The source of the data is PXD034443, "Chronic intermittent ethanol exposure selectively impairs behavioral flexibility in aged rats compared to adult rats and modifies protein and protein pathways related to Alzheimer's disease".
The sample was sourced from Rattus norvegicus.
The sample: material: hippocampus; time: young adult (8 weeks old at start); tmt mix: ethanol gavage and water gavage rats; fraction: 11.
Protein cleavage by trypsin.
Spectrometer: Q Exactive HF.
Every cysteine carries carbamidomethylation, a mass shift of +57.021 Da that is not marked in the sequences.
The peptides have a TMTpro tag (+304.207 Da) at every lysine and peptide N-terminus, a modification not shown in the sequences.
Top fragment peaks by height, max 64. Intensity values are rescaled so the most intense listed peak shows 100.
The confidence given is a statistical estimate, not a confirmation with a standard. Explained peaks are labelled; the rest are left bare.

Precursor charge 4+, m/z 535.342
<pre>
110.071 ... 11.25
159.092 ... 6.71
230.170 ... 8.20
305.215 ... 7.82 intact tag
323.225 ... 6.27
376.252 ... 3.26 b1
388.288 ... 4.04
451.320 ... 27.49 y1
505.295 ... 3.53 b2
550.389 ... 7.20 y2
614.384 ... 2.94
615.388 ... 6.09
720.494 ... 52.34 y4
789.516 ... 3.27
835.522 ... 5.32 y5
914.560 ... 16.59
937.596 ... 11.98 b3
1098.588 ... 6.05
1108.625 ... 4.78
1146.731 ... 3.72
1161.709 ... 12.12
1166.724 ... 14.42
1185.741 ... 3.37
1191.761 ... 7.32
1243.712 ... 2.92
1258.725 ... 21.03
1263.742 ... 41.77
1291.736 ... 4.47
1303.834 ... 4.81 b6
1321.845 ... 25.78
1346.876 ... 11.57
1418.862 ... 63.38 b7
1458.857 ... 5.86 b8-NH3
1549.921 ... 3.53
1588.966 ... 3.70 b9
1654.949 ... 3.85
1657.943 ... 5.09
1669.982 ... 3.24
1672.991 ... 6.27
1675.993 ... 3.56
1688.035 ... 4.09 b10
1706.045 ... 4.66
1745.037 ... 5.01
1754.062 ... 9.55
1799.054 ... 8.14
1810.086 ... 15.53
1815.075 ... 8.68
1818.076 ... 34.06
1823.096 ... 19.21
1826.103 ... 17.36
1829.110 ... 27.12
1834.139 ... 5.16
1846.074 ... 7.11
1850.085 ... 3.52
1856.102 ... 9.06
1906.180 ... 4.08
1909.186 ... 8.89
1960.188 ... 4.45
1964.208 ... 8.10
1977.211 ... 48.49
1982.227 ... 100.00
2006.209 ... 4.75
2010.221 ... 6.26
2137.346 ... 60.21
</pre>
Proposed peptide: AEKPLRN(+0.98)GLVK, 98%
Molecular formula: C78[13C]21H171N19[15N]6O25
Calculated monoisotopic mass: 2137.3405 Da
Intensity explained: 23%
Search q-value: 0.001
Protein's organism: Rattus norvegicus
Stretches of unproven order: P4-R6, G8-L9